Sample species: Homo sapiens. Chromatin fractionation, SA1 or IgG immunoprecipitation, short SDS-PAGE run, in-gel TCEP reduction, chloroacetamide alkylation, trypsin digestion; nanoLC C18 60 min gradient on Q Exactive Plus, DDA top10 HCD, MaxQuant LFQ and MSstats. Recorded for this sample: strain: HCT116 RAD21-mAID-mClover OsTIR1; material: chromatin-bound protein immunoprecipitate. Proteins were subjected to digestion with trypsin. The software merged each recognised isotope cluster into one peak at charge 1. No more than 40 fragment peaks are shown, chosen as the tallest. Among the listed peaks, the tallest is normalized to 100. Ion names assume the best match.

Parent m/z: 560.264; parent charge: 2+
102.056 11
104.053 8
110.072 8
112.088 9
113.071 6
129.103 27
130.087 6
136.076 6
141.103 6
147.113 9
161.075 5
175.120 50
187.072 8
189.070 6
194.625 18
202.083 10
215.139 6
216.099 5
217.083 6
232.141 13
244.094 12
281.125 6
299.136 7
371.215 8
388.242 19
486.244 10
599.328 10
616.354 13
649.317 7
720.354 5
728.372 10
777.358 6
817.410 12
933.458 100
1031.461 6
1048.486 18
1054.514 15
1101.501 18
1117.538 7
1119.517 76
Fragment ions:
- 102.06: imm. E
- 104.05: imm. M
- 112.09: imm. R-NH3
- 161.08: int. GM-CO
- 175.12: y1
- 187.07: b2
- 189.07: int. GM
- 216.10: a3
- 244.09: b3
- 371.22: y3-NH3
- 388.24: y3
- 486.24: y4-NH3
- 599.33: y5-NH3
- 616.35: y5
- 728.37: y6-NH3
- 933.46: y8
- 1031.46: y9-NH3
- 1048.49: y9
- 1119.52: parent
Proposed sequence: AN[+0.9840]GMELDGRR, high
Mods: deamidation on N2
Calculated mass: 1118.5139 Da
Cleavages seen: 6 of 9
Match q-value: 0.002
Measured neutral mass: 1118.513 Da